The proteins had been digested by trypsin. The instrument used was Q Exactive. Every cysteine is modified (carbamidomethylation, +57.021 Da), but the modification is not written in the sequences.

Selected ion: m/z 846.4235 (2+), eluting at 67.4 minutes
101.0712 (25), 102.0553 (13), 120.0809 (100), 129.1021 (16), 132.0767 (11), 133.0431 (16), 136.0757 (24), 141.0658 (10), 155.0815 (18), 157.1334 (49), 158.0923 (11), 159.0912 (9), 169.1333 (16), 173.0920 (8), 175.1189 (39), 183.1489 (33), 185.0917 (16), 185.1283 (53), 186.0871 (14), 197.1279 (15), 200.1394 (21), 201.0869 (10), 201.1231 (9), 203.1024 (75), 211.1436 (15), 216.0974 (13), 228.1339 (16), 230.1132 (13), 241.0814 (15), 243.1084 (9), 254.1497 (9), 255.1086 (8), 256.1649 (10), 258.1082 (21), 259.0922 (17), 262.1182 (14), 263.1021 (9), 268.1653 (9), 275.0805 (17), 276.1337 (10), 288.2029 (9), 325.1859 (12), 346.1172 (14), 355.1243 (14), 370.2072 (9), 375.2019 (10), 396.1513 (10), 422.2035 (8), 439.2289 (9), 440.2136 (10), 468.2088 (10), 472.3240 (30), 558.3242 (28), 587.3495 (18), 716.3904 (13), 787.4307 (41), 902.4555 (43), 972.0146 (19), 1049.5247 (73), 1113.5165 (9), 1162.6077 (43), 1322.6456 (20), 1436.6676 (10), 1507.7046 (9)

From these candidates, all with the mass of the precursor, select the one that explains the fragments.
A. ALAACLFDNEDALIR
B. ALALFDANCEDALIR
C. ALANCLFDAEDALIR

It's C: ALANCLFDAEDALIR. Ion matches (b and y): 9 for A, 9 for B and 15 for C.

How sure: firm
Fragment ions: immonium E 102.0553; immonium F 120.0809; immonium C(cam) 133.0431; a2 157.1334; y1-NH3 158.0923; internal AE-CO 173.0920; y1 175.1189; b2 185.1283; internal AN 186.0871; internal AE 201.0869; b3 256.1649; internal FD 263.1021; internal NC 275.0805; y2 288.2029; internal ANC 346.1172; b4 370.2072; y4 472.3240; y5 587.3495; y6 716.3904; y7 787.4307; y8 902.4555; y9 1049.5247; y10 1162.6077; y11 1322.6456; y12 1436.6676; y13 1507.7046